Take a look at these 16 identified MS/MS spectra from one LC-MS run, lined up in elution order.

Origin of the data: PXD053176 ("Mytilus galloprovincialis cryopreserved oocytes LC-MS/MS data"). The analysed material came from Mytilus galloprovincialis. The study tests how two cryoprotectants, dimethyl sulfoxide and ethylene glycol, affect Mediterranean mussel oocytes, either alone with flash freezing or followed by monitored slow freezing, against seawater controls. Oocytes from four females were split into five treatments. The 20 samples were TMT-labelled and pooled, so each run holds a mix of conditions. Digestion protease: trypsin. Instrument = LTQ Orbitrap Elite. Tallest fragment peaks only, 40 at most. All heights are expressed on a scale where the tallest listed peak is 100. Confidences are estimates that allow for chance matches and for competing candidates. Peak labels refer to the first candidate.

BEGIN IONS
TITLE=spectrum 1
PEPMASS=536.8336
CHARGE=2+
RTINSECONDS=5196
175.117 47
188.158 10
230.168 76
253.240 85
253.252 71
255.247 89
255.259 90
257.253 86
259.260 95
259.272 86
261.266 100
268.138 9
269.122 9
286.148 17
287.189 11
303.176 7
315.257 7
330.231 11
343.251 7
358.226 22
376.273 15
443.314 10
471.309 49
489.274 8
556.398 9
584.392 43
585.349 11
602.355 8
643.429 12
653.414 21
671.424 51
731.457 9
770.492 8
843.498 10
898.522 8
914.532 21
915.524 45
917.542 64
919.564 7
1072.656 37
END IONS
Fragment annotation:
175.117  y(1)
303.176  y(2)
489.274  y(4)
602.355  y(5)
287.189  b(1)
358.226  b(2)
471.309  b(3)
584.392  b(4)
671.424  b(5)
770.492  b(6)
286.148  y(2)-17
653.414  b(5)-18
330.231  a(2)
443.314  a(3)
556.398  a(4)
643.429  a(5)
1072.656  p
230.168  cleaved tag
Peptide matches:
- (tmt)-GALLSVQR: confident
Mods: a TMT 6/10/11-plex tag on the N-terminus
Theoretical neutral mass: 1071.6603 Da
Mass error: -7.2 ppm
Taxon: Mytilus galloprovincialis
Observed mass: 1071.653 Da
Residues the ladder does not order: none

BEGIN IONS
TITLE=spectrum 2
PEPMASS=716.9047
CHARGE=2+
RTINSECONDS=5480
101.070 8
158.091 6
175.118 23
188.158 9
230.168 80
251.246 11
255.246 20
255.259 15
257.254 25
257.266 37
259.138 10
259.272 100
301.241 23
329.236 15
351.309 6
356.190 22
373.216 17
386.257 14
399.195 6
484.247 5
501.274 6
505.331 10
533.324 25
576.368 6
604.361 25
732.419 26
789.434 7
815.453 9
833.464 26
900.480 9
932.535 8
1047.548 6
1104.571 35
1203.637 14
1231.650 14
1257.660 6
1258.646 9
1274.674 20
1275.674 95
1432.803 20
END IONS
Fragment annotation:
175.118  y(1)
373.216  y(3)
501.274  y(4)
900.480  y(8)
1047.548  y(9)
1104.571  y(10)
329.236  b(1)
386.257  b(2)
533.324  b(3)
604.361  b(4)
732.419  b(5)
833.464  b(6)
932.535  b(7)
158.091  y(1)-17
259.138  y(2)-17
356.190  y(3)-17
484.247  y(4)-17
815.453  b(6)-18
301.241  a(1)
505.331  a(3)
576.368  a(4)
1432.803  p
101.070  Q immonium
230.168  cleaved tag
Peptide matches:
- (tmt)-VGFAQTVQPTR: confident
Mods: a TMT 6/10/11-plex tag on the N-terminus
Theoretical neutral mass: 1431.8037 Da
Mass error: -6.2 ppm
Taxon: Mytilus galloprovincialis
Observed mass: 1431.795 Da
Residues the ladder does not order: P9-T10

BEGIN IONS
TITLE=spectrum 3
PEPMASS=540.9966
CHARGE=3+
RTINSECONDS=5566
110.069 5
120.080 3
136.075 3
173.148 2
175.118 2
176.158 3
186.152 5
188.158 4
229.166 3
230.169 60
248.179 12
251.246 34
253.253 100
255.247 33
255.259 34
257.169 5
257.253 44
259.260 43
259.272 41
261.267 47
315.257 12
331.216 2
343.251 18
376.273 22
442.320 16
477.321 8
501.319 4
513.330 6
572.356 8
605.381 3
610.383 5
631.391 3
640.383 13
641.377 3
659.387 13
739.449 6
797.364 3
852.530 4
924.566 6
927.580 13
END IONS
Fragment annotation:
376.273  y(1)
513.330  y(2)
257.169  y(2)^2
610.383  y(3)
343.251  b(1)
501.319  b(3)
572.356  b(4)
659.387  b(5)
641.377  b(5)-18
315.257  a(1)
631.391  a(5)
110.069  H immonium
230.169  cleaved tag
Peptide matches:
- (tmt)-LGTASPVGVPHK(tmt): confident
Mods: a TMT 6/10/11-plex tag on the N-terminus and a TMT 6/10/11-plex tag on K12
Theoretical neutral mass: 1619.9765 Da
Mass error: -5.2 ppm
Taxon: Mytilus galloprovincialis
Observed mass: 1619.968 Da
Residues the ladder does not order: G2-T3, P6-V9

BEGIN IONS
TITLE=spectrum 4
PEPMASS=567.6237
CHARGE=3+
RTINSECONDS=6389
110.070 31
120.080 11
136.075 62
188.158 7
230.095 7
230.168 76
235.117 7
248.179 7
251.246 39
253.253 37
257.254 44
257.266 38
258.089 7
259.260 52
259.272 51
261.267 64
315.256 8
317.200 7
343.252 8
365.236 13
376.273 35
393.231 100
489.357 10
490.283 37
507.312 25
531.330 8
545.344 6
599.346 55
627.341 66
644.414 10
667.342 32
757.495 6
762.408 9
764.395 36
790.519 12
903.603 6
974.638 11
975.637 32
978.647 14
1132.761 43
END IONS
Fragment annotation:
376.273  y(1)
507.312  y(2)
667.342  y(3)
764.395  y(4)
393.231  b(1)
490.283  b(2)
627.341  b(3)
365.236  a(1)
599.346  a(3)
230.095  int(PC(cam)-28)
235.117  int(PH)
258.089  int(PC(cam))
110.070  H immonium
120.080  F immonium
136.075  Y immonium
230.168  cleaved tag
Peptide matches:
- (tmt)-YPHYFPC(cam)MK(tmt): confident
Mods: a TMT 6/10/11-plex tag on the N-terminus, carbamidomethylation on C7 and a TMT 6/10/11-plex tag on K9
Theoretical neutral mass: 1699.8620 Da
Mass error: -7.5 ppm
Taxon: Mytilus galloprovincialis
Observed mass: 1699.849 Da
Residues the ladder does not order: Y4-F5

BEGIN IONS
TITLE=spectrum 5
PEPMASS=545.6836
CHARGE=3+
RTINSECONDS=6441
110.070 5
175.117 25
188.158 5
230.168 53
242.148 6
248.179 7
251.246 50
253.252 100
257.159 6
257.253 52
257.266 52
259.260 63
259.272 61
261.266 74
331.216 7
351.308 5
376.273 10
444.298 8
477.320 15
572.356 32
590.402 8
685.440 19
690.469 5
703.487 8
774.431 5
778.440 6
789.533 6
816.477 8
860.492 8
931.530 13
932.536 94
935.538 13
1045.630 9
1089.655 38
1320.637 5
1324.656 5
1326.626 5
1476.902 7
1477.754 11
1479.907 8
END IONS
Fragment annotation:
376.273  y(1)
477.320  y(2)
590.402  y(3)
703.487  y(4)
690.469  a(2)
789.533  a(3)
230.168  cleaved tag
Peptide matches:
- (tmt)-K(tmt)MVDIITK(tmt): probable
Mods: a TMT 6/10/11-plex tag on the N-terminus, a TMT 6/10/11-plex tag on K1 and a TMT 6/10/11-plex tag on K8
Theoretical neutral mass: 1634.0409 Da
Mass error: -7.3 ppm
Taxon: Mytilus galloprovincialis
Observed mass: 1634.029 Da
Residues the ladder does not order: K1-D4

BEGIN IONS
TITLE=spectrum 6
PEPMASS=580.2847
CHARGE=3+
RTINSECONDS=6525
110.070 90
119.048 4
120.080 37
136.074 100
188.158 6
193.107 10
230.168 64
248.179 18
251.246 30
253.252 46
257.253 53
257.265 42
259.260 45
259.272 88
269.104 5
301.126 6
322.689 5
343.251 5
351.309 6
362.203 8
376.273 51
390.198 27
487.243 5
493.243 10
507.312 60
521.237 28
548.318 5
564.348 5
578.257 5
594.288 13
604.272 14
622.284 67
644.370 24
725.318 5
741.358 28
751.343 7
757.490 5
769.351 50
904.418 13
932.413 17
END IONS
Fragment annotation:
376.273  y(1)
507.312  y(2)
644.370  y(3)
322.689  y(3)^2
390.198  b(1)
521.237  b(2)
622.284  b(3)
769.351  b(4)
932.413  b(5)
604.272  b(3)-18
751.343  b(4)-18
362.203  a(1)
493.243  a(2)
594.288  a(3)
741.358  a(4)
904.418  a(5)
269.104  int(HM)
301.126  int(YH)
110.070  H immonium
120.080  F immonium
136.074  Y immonium
230.168  cleaved tag
Peptide matches:
- (tmt)-C(cam)MTFYYHMK(tmt): confident
Mods: a TMT 6/10/11-plex tag on the N-terminus, carbamidomethylation on C1 and a TMT 6/10/11-plex tag on K9
Theoretical neutral mass: 1737.8447 Da
Mass error: -7.1 ppm
Observed mass: 1737.832 Da
Residues the ladder does not order: none

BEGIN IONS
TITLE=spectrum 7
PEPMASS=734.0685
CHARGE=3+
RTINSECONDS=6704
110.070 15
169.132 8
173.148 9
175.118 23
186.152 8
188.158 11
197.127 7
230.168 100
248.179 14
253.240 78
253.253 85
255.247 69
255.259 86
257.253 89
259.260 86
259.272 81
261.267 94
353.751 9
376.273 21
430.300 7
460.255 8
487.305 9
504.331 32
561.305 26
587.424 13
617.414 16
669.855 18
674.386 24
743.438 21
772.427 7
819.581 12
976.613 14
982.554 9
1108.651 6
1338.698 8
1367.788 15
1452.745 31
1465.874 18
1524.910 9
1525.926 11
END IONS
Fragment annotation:
376.273  y(1)
504.331  y(2)
617.414  y(3)
587.424  b(1)
976.613  b(4)
1338.698  b(7)
669.855  b(7)^2
1452.745  b(8)
487.305  y(2)-17
819.581  a(3)
230.168  cleaved tag
Peptide matches:
- (tmt)-K(tmt)FLEC(cam)SDNMIQK(tmt): probable
Mods: a TMT 6/10/11-plex tag on the N-terminus, a TMT 6/10/11-plex tag on K1, carbamidomethylation on C5 and a TMT 6/10/11-plex tag on K12
Theoretical neutral mass: 2199.2000 Da
Mass error: -7.4 ppm
Taxon: Mytilus galloprovincialis
Observed mass: 2199.184 Da
Residues the ladder does not order: F2-E4, C5-D7
Looks chimeric with: (tmt)-TETIPVVK(tmt)EPSVVSVR (3+), giving y(1) 175.118, b(2) 460.255, b(3) 561.305, b(4) 674.386, y(7) 743.438, y(12) 1524.910

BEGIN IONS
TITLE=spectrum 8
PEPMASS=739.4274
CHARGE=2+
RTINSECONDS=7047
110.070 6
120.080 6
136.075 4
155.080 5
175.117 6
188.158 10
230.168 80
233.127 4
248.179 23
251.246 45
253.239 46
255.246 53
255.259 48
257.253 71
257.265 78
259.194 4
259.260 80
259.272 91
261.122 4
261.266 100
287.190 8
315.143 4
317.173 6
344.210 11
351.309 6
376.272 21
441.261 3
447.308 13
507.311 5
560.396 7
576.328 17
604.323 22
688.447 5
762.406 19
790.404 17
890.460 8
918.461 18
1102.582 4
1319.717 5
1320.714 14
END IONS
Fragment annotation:
376.272  y(1)
447.308  y(2)
560.396  y(3)
688.447  y(4)
287.190  b(1)
344.210  b(2)
441.261  b(3)
604.323  b(4)
790.404  b(5)
918.461  b(6)
1102.582  b(8)
259.194  a(1)
576.328  a(4)
762.406  a(5)
890.460  a(6)
136.075  Y immonium
230.168  cleaved tag
Peptide matches:
- (tmt)-GGPYWQIAK(tmt): probable
Mods: a TMT 6/10/11-plex tag on the N-terminus and a TMT 6/10/11-plex tag on K9
Theoretical neutral mass: 1476.8495 Da
Mass error: -6.2 ppm
Taxon: Mytilus galloprovincialis
Observed mass: 1476.840 Da
Residues the ladder does not order: none

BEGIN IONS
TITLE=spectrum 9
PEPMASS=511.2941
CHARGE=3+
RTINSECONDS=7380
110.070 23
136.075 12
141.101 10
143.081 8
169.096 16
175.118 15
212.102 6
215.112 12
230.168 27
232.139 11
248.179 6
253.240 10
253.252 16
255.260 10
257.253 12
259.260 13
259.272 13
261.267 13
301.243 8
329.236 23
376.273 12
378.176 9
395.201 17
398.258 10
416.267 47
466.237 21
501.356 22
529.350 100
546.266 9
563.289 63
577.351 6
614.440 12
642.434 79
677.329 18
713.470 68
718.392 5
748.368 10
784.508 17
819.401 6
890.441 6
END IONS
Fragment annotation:
175.118  y(1)
232.139  y(2)
395.201  y(3)
466.237  y(4)
563.289  y(5)
677.329  y(6)
748.368  y(7)
819.401  y(8)
890.441  y(9)
329.236  b(1)
416.267  b(2)
529.350  b(3)
642.434  b(4)
713.470  b(5)
784.508  b(6)
215.112  y(2)-17
378.176  y(3)-17
546.266  y(5)-17
398.258  b(2)-18
301.243  a(1)
501.356  a(3)
614.440  a(4)
141.101  int(PA-28)
143.081  int(AA)
169.096  int(PA)
212.102  int(NP)
136.075  Y immonium
230.168  cleaved tag
Peptide matches:
- (tmt)-VSILAAANPAYGR: confident
Mods: a TMT 6/10/11-plex tag on the N-terminus
Theoretical neutral mass: 1530.8721 Da
Mass error: -7.6 ppm
Taxon: Mytilus galloprovincialis
Observed mass: 1530.860 Da
Residues the ladder does not order: none

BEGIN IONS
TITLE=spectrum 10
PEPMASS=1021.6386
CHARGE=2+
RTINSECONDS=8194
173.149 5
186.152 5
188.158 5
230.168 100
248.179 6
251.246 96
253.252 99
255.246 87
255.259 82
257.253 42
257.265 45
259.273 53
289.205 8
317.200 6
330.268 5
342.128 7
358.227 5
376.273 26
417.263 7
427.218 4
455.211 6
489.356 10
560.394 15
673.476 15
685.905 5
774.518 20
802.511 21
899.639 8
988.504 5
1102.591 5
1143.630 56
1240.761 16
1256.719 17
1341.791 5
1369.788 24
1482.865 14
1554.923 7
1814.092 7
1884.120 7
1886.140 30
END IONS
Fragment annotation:
376.273  y(1)
489.356  y(2)
560.394  y(3)
673.476  y(4)
899.639  y(6)
1240.761  y(9)
317.200  b(1)
802.511  b(3)
1143.630  b(6)
1256.719  b(7)
1369.788  b(8)
1482.865  b(9)
289.205  a(1)
417.263  a(2)
774.518  a(3)
342.128  int(PED)
455.211  int(PEDL)
230.168  cleaved tag
Peptide matches:
- (tmt)-SQK(tmt)PEDLILALK(tmt): confident
Mods: a TMT 6/10/11-plex tag on the N-terminus, a TMT 6/10/11-plex tag on K3 and a TMT 6/10/11-plex tag on K12
Theoretical neutral mass: 2041.2756 Da
Mass error: -6.3 ppm
Taxon: Mytilus galloprovincialis
Observed mass: 2041.263 Da
Residues the ladder does not order: Q2-K3, P4-D6

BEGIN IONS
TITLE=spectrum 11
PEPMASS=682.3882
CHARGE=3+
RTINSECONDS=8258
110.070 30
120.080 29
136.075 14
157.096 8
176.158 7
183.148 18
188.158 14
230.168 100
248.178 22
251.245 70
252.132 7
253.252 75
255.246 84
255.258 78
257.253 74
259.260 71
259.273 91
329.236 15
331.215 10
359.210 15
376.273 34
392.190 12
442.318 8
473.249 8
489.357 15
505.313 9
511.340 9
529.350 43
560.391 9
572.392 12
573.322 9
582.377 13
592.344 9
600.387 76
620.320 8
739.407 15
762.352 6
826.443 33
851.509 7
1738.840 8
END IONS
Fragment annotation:
376.273  y(1)
505.313  y(2)
592.344  y(3)
739.407  y(4)
826.443  y(5)
329.236  b(1)
442.318  b(2)
529.350  b(3)
600.387  b(4)
851.509  b(7)
511.340  b(3)-18
582.377  b(4)-18
572.392  a(4)
252.132  int(PPG)
120.080  F immonium
230.168  cleaved tag
Peptide matches:
- (tmt)-VLSAPPGASPISFSEK(tmt): confident
Mods: a TMT 6/10/11-plex tag on the N-terminus and a TMT 6/10/11-plex tag on K16
Theoretical neutral mass: 2044.1610 Da
Mass error: -8.9 ppm
Taxon: Mytilus galloprovincialis
Observed mass: 2044.143 Da
Residues the ladder does not order: P5-G7, A8-I11

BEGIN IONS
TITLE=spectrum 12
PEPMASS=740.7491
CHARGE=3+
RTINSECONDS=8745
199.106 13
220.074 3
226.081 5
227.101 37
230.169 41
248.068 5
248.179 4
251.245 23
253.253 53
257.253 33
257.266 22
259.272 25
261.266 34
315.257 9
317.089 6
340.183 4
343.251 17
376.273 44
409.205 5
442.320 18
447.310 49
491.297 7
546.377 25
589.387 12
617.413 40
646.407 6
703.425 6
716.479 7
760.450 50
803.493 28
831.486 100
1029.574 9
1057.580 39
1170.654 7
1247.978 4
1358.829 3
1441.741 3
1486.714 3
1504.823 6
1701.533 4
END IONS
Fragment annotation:
376.273  y(1)
447.310  y(2)
546.377  y(3)
617.413  y(4)
716.479  y(5)
343.251  b(1)
442.320  b(2)
589.387  b(3)
646.407  b(4)
703.425  b(5)
760.450  b(6)
831.486  b(7)
1057.580  b(9)
1170.654  b(10)
315.257  a(1)
803.493  a(7)
199.106  int(PE-28)
220.074  int(SC(cam)-28)
227.101  int(PE)
248.068  int(SC(cam))
340.183  int(PEI)
230.169  cleaved tag
Peptide matches:
- (tmt)-IVFGGGAPEISC(cam)SVAVAK(tmt): confident
Mods: a TMT 6/10/11-plex tag on the N-terminus, carbamidomethylation on C12 and a TMT 6/10/11-plex tag on K18
Theoretical neutral mass: 2219.2390 Da
Mass error: -6.1 ppm
Taxon: Mytilus galloprovincialis
Observed mass: 2219.225 Da
Residues the ladder does not order: P8-E9, S11-S13

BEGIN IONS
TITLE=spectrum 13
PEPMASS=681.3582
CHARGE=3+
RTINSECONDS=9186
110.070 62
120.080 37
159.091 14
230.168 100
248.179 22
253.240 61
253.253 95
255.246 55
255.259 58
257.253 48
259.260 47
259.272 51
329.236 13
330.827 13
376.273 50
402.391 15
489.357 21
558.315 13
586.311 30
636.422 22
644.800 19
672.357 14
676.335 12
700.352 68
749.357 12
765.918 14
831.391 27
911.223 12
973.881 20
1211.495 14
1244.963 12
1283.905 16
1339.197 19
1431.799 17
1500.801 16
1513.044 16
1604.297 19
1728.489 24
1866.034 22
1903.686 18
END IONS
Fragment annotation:
376.273  y(1)
489.357  y(2)
636.422  y(3)
586.311  b(4)
700.352  b(5)
831.391  b(6)
558.315  a(4)
672.357  a(5)
120.080  F immonium
230.168  cleaved tag
Peptide matches:
- (tmt)-GGNQNMTITEMFLK(tmt): probable
Mods: a TMT 6/10/11-plex tag on the N-terminus and a TMT 6/10/11-plex tag on K14
Theoretical neutral mass: 2041.0742 Da
Mass error: -10.5 ppm
Taxon: Mytilus galloprovincialis
Observed mass: 2041.053 Da
Residues the ladder does not order: G1-Q4, T7-M11

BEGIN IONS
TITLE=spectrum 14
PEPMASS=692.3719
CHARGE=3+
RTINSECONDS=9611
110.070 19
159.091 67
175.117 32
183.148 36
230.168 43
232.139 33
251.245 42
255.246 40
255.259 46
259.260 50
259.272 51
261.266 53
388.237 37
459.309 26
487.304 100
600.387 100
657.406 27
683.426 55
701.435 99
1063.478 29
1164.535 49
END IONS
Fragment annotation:
175.117  y(1)
232.139  y(2)
1164.535  y(11)
388.237  b(2)
487.304  b(3)
600.387  b(4)
701.435  b(5)
683.426  b(5)-18
459.309  a(3)
159.091  W immonium
230.168  cleaved tag
Peptide matches:
- (tmt)-GTVLTPLTGAGWTMVEGR: probable
Mods: a TMT 6/10/11-plex tag on the N-terminus
Theoretical neutral mass: 2074.1084 Da
Mass error: -7.0 ppm
Taxon: Mytilus galloprovincialis
Observed mass: 2074.094 Da
Residues the ladder does not order: G1-T2, P6-L7, T8-E16

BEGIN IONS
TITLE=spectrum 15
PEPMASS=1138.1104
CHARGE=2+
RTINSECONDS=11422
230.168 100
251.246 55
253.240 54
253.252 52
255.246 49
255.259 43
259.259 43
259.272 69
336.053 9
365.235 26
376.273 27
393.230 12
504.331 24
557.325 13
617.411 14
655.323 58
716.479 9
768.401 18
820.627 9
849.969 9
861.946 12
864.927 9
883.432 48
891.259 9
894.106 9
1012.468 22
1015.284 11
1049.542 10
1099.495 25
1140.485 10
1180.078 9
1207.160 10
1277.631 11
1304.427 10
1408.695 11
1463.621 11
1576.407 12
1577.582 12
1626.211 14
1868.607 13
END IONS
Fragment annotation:
376.273  y(1)
504.331  y(2)
617.411  y(3)
716.479  y(4)
393.230  b(1)
655.323  b(3)
768.401  b(4)
883.432  b(5)
1012.468  b(6)
1099.495  b(7)
365.235  a(1)
230.168  cleaved tag
Peptide matches:
- (tmt)-YFDLDESM(ox)LLSVIQK(tmt): confident
Mods: a TMT 6/10/11-plex tag on the N-terminus, oxidation on M8 and a TMT 6/10/11-plex tag on K15
Theoretical neutral mass: 2274.2223 Da
Mass error: -7.1 ppm
Taxon: Mytilus galloprovincialis
Observed mass: 2274.206 Da
Residues the ladder does not order: F2-D3, M8-S11

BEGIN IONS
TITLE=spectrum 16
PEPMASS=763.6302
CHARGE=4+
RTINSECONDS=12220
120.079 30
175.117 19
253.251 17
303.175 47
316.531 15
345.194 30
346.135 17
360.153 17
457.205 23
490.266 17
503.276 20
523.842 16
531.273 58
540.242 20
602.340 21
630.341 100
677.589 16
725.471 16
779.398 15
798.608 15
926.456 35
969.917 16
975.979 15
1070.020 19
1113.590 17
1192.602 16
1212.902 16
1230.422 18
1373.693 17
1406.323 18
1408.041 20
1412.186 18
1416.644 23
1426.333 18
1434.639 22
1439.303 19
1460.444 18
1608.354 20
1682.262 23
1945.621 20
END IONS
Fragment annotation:
175.117  y(1)
303.175  y(2)
779.398  y(6)
345.194  b(1)
531.273  b(2)
630.341  b(3)
1416.644  y(12)-18
503.276  a(2)
602.340  a(3)
360.153  int(PFD)
457.205  int(PPFD)
120.079  F immonium
Peptide matches:
- (tmt)-DWVPPFDTFALVAGDQHFITFDQR: probable
Mods: a TMT 6/10/11-plex tag on the N-terminus
Theoretical neutral mass: 3050.5129 Da
Mass error: -7.0 ppm
Taxon: Mytilus galloprovincialis
Observed mass: 3050.492 Da
Residues the ladder does not order: P4-F18, I19-D22